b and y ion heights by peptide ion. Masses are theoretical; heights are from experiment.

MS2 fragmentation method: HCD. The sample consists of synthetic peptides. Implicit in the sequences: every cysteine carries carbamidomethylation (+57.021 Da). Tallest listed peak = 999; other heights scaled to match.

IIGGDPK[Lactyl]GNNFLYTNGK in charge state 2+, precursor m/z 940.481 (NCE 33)
147.113 463 y1
204.134 472 y2
227.175 999 b2
284.197 223 b3
318.177 368 y3
341.218 515 b4
419.225 360 y4
582.288 388 y5
712.862 539 y12++
753.414 263 b7
1127.548 388 y10
1424.717 389 y12
1653.787 392 y15
1766.871 410 y16

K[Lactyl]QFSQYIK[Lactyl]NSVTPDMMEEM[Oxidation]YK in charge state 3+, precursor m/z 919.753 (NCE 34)
147.113 728 y1
310.176 215 y2
329.182 999 b2
457.212 224 y3
476.250 327 b3
691.341 216 b5
715.297 237 y5
854.404 541 b6
967.488 765 b7
977.378 229 y7
1189.457 974 y9
1290.505 618 y10

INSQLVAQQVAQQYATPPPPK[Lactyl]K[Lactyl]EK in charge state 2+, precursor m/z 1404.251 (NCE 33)
443.225 55 b4
476.271 45 y3
556.309 37 b5
655.377 43 b6
773.440 92 y5
870.493 353 y6
967.546 251 y7
1064.599 999 y8
1081.600 44 b10
1165.646 61 y9